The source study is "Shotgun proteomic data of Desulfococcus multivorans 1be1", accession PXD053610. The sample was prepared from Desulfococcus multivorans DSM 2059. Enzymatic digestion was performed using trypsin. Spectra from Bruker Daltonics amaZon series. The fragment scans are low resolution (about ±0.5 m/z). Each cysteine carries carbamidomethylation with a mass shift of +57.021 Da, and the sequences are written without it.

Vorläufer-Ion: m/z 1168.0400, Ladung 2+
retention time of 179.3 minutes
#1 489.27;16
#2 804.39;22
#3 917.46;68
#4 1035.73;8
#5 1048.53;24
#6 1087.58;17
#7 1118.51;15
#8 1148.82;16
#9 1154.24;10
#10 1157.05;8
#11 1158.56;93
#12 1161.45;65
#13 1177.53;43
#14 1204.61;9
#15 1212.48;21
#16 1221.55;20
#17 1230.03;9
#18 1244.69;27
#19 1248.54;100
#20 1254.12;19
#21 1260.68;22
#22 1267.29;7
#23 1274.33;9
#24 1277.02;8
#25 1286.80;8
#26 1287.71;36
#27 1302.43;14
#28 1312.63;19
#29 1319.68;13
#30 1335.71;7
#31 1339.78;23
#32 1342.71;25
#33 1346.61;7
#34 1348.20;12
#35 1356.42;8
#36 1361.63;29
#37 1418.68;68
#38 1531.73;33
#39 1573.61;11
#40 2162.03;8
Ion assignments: 489.27 [y4] | 804.39 [y6] | 1048.53 [y8] | 1177.53 [y9] | 1248.54 [y10] | 1361.63 [y11] | 1418.68 [y12] | 917.46 [b8] | 1087.58 [b10] | 1158.56 [b11] | 1287.71 [b12] | 1531.73 [b14]
Putative IDs:
  YPVLSIEDGLAEEDWEGWAR [0.90]
Mods: none
Formula: C106H151N25O35
Calculated monoisotopic mass: 2334.0804 Da
Error: -6.4 ppm
Bond coverage: 7 of 19
Protein: Enolase (eno, S7TZR4)
Residues: 279-298
Precursor neutral mass: 2334.065 Da